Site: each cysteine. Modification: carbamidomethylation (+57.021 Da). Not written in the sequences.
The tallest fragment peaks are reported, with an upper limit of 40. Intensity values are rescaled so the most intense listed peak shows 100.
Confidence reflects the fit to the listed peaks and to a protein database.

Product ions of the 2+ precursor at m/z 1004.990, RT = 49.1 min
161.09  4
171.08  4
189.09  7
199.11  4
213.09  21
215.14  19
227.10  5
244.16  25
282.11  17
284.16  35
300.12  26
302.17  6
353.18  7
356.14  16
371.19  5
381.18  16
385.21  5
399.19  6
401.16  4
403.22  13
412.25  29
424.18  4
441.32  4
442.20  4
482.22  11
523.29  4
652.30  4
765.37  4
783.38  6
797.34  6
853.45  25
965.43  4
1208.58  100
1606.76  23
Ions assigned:
y2 +PK	244.16
y4 +PA	412.25
y8	853.45
y11 +PEE	1208.58
y15	1606.76
b2 +TS	189.09
b3 +L	302.17
b4 +T	403.22
y5-NH3	523.29
b2-H2O	171.08
b3-H2O	284.16
b4-H2O	385.21
b8-H2O	783.38
a2	161.09
int TP	199.11
int PD	213.09
int LT	215.14
int PE	227.10
int PDS-H2O	282.11
int PDS	300.12
int PEE	356.14
int PDSV	399.19
int TPDS	401.16
int PESQ	442.20
Best match: TSLTPDSVPEEPESQPAPK - 0.90
Formula: C86H137N21O34 | Calculated monoisotopic mass: 2007.9637 Da | Intensity explained: 86% | Bond coverage: 7 of 18

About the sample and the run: Sample species: Microbacterium sp. LEw-1055. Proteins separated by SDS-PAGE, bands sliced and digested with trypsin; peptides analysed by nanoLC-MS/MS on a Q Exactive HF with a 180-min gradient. The digestion used trypsin. The instrument was Q Exactive HF.